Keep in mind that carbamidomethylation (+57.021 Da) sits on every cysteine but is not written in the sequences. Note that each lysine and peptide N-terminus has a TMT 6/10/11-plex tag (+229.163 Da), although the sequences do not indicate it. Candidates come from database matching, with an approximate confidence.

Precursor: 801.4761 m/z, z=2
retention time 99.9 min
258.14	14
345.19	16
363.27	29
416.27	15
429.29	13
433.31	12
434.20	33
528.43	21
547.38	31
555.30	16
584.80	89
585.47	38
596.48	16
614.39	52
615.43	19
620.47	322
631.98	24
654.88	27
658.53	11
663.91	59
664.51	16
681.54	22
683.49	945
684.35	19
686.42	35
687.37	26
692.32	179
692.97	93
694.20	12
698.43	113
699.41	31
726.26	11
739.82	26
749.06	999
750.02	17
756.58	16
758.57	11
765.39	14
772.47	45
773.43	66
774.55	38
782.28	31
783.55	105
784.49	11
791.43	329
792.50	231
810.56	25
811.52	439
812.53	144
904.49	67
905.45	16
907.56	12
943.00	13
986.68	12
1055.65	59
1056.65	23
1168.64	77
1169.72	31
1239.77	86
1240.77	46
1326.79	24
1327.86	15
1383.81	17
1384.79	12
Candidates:
  LGQGLLPFLASGLS: secure, 99%
Modifications: only the fixed ones
Elemental formula: C72[13C]4H125N16[15N]O20
Theoretical neutral mass: 1600.9391 Da
Share of listed intensity explained: 35%
Bonds covered: 9 of 13
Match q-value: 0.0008
Organism: Synechococcus elongatus
Specificity: one end was not made by the enzyme
Residues whose order the peaks leave open: L1-Q3, P7-F8, L13-S14
Fragment assignments:
363.27	y4+
434.20	y5+
528.43	b3+
547.38	y6+
585.47	b4+
681.54	b5-NH3+
698.43	b5+
699.41	b5+ M+1
773.43	y8-H2O+
774.55	y8-H2O+ M+1
783.55	a6+
791.43	y8+
811.52	b6+
812.53	b6+ M+1
904.49	y9+
905.45	y9+ M+1
1055.65	b8+
1168.64	b9+
1169.72	b9+ M+1
1239.77	b10+
1240.77	b10+ M+1
1326.79	b11+
1327.86	b11+ M+1
1383.81	b12+
1384.79	b12+ M+1

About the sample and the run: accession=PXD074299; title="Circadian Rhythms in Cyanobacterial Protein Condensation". The sample was taken from Synechococcus elongatus PCC 7942 = FACHB-805. Conditions of this sample: strain: PCC 7942; time: dusk; extract: insoluble pellet fraction. The digesting enzyme was trypsin. Instrument: Orbitrap Fusion Lumos, CID. Fragments were measured at unit resolution, so match them within 0.5 m/z.